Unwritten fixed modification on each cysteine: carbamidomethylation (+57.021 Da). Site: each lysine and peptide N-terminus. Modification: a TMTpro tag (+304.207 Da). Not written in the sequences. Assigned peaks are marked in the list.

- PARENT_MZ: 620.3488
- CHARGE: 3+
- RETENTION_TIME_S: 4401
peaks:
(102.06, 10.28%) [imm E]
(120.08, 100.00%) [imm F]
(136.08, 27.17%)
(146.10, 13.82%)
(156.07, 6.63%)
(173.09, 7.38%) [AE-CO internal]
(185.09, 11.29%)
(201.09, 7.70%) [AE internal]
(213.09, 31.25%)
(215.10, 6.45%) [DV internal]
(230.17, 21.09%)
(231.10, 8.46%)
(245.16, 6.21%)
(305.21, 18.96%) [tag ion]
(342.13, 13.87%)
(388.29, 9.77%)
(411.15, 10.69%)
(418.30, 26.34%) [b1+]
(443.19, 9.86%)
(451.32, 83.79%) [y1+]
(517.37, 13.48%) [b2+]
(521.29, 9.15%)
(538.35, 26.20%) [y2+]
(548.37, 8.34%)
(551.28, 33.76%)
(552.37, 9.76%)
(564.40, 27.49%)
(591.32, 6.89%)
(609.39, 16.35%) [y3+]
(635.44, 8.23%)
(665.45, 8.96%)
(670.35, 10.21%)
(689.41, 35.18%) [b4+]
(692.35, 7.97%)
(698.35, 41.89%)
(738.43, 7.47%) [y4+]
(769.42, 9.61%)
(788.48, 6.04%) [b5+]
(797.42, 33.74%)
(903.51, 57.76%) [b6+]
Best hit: LVGDVDFAEASK (secure, 99%)
Modifications: only the fixed ones; Elemental formula: C71[13C]14H137N15[15N]4O26; Monoisotopic mass: 1858.0333 Da; Share of listed intensity explained: 52%; Backbone bonds with an ion: 9 of 11; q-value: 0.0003

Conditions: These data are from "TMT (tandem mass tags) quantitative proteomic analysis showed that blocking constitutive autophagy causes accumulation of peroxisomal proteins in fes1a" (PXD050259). Organism: Arabidopsis thaliana. Enzyme: trypsin. Fragment spectra were generated by HCD and measured on Q Exactive HF.